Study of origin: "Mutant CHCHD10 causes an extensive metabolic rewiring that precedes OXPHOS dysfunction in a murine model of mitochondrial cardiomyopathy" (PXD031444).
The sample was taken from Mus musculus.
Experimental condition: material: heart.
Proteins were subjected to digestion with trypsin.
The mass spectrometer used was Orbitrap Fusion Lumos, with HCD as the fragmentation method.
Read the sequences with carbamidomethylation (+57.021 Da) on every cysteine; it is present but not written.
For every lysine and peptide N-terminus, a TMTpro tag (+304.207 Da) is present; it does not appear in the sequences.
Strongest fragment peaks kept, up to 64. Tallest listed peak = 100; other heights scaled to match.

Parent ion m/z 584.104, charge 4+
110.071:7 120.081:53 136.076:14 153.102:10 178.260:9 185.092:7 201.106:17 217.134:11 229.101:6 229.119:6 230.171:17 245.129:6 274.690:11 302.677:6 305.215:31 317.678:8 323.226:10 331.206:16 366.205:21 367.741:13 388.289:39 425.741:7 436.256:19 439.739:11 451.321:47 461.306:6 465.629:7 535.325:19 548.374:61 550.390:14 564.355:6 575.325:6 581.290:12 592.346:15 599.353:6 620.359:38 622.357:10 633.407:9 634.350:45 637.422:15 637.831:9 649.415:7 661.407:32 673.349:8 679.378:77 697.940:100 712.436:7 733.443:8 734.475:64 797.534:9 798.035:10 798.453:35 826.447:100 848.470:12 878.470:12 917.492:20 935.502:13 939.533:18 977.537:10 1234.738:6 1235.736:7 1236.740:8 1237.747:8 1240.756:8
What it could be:
#1 MVSGFIPMKPSVK 99%
Mods: only the fixed ones | Chemical formula: C89[13C]21H184N18[15N]6O25S2 | Share of listed intensity explained: 55% | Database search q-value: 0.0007 | Source protein: Pregnancy zone protein (Pzp, Q61838) | Protein's organism: Mus musculus | Observed mass: 2332.387 Da | Residues whose order the peaks leave open: M8-K9
Annotation: F immonium = 120.081; internal PS = 185.092; internal PM-CO = 201.106; internal PM = 229.101; intact tag = 305.215; y4^2+ = 367.741; b1 = 436.256; y1 = 451.321; y7^3+ = 465.629; b2 = 535.325; y2 = 550.390; internal MK = 564.355; b3 = 622.357; y3 = 637.422; y6^2+ = 649.415; internal PMK = 661.407; b4 = 679.378; y7^2+ = 697.940; y4 = 734.475; a5 = 798.453; b5 = 826.447; b6 = 939.533